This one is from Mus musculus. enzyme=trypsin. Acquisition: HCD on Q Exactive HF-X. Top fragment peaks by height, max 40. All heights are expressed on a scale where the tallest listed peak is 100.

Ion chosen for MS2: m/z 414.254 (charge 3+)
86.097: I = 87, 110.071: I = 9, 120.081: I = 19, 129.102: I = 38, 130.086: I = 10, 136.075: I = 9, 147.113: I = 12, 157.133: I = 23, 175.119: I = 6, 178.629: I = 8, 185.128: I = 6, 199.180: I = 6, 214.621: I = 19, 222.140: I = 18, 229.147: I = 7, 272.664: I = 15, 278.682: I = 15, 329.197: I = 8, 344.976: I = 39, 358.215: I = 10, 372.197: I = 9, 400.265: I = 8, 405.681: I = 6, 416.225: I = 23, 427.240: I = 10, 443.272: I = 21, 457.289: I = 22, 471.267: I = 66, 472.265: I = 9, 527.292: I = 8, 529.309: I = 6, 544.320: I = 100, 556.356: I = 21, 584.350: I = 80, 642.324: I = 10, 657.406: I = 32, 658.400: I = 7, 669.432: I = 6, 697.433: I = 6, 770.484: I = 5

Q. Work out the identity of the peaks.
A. 147.11 -> y1; 400.27 -> y3; 457.29 -> y4; 229.15 -> y4(2+); 544.32 -> y5; 272.66 -> y5(2+); 657.41 -> y6; 770.48 -> y7; 372.20 -> b4; 471.27 -> b5; 584.35 -> b6; 697.43 -> b7; 129.10 -> y1-H2O; 130.09 -> y1-NH3; 527.29 -> y5-NH3; 443.27 -> a5; 556.36 -> a6; 86.10 -> immonium L/I

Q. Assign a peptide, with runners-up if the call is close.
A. GRGTVLLSGPRK (99%)

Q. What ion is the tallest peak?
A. Identity of m/z 544.320: y5 - the last 5 residues (SGPRK), charge 1+.